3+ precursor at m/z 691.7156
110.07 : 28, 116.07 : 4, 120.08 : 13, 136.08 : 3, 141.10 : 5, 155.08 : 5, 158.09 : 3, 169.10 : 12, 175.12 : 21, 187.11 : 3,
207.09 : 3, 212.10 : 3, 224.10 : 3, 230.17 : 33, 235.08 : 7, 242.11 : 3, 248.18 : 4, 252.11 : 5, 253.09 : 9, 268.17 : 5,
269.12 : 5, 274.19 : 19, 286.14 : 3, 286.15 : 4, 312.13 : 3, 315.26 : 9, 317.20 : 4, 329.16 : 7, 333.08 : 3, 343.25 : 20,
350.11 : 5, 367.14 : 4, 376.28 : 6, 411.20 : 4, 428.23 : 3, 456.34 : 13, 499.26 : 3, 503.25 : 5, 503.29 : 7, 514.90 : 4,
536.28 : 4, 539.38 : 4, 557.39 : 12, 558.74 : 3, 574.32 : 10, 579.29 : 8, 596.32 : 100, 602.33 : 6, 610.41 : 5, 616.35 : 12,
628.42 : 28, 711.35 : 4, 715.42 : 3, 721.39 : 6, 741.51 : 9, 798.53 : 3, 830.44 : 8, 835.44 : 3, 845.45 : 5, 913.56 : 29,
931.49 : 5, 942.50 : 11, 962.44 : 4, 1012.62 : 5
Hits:
1) (tmt)-LITAIGDVVNHDPAVGD(-h2o)R | 90%
Modifications: a TMT 6/10/11-plex tag on the N-terminus and dehydration on D17
Molecular formula: C88[13C]4H150N25[15N]O28
Monoisotopic mass: 2072.1217 Da
Error: +1.6 ppm
Backbone bonds with an ion: 15 of 17
From protein: Glycogen phosphorylase, muscle form (Pygm, Q9WUB3)
Location: 623-640
Organism: Mus musculus
Residues the ladder does not order: N10-H11, G16-D17
Marked peaks: {"immonium H": 110.07, "int(PA-CO)": 141.10, "y1-NH3": 158.09, "int(PA)": 169.10, "y1": 175.12, "intact tag": 230.17, "int(NH)": 252.11, "int(HD)": 253.09, "int(PAV)": 268.17, "int(IGD)": 286.14, "y3-NH3": 312.13, "a1": 315.26, "y3": 329.16, "b1": 343.25, "int(NHD)": 367.14, "y4-NH3": 411.20, "y4": 428.23, "b2": 456.34, "y5": 499.26, "b3-H2O": 539.38, "b3": 557.39, "y6-NH3": 579.29, "y6": 596.32, "b4-H2O": 610.41, "b4": 628.42, "y7": 711.35, "b5": 741.51, "b6": 798.53, "b7": 913.56, "y9": 962.44, "b8": 1012.62}

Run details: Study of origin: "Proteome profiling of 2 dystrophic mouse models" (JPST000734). Organism: Mus musculus. Sample conditions: strain: C57BL/6 background; material: tibialis anterior muscle; health: mixed: healthy and Duchenne muscular dystrophy models; time: 80 weeks of age; multiplexed genotypes: wild type, mdx, mdx52 (3 mice each); fraction: IEF fraction 38. Peptides were produced with trypsin as the protease. Instrument: Q Exactive, HCD.